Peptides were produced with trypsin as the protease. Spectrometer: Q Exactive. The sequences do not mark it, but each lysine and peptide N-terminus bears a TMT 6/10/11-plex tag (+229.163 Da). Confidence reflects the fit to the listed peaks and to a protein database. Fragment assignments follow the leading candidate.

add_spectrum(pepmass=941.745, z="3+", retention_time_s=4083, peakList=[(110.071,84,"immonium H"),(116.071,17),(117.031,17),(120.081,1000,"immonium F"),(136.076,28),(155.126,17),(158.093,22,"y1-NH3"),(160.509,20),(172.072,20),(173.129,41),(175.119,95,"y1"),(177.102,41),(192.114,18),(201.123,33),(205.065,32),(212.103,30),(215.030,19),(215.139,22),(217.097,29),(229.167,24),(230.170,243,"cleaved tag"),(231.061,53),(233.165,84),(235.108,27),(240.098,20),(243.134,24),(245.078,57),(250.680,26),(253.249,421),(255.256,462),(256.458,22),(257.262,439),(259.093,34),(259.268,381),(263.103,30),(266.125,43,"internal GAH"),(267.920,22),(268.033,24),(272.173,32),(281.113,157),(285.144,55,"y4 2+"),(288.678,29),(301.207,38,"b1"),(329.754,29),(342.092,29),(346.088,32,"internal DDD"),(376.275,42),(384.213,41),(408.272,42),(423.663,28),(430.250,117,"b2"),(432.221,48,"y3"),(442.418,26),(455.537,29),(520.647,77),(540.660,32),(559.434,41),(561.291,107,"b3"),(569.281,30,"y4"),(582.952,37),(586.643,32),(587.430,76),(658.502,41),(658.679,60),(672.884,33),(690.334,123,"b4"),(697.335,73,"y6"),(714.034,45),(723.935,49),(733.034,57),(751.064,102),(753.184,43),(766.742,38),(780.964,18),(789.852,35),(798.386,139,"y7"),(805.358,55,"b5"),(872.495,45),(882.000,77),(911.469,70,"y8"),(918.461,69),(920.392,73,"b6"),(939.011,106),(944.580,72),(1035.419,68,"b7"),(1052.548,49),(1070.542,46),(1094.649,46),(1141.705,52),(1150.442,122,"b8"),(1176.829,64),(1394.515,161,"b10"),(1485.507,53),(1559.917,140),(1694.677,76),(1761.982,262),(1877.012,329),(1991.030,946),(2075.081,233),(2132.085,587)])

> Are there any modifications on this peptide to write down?
Modifications to report: none.

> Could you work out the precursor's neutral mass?
It is 2822.213 Da, since (m/z − 1.00728) × 3 gives that value.

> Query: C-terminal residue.
Arginine, written R.

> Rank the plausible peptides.
AEMEDDDDEDFLEELTGAHQER
Assignment confidence: 99%
Competing matches: none

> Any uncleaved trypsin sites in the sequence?
No missed sites.

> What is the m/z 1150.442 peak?
mz=1150.442; ion=b8; description=the first 8 residues (AEMEDDDD), charge 1+

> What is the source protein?
Uncharacterized protein (KIW84_011416, A0A9D5GUX1, Pisum sativum), residues 130 to 151.

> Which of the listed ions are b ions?
b1, b2, b3, b4, b5, b6, b7, b8 and b10.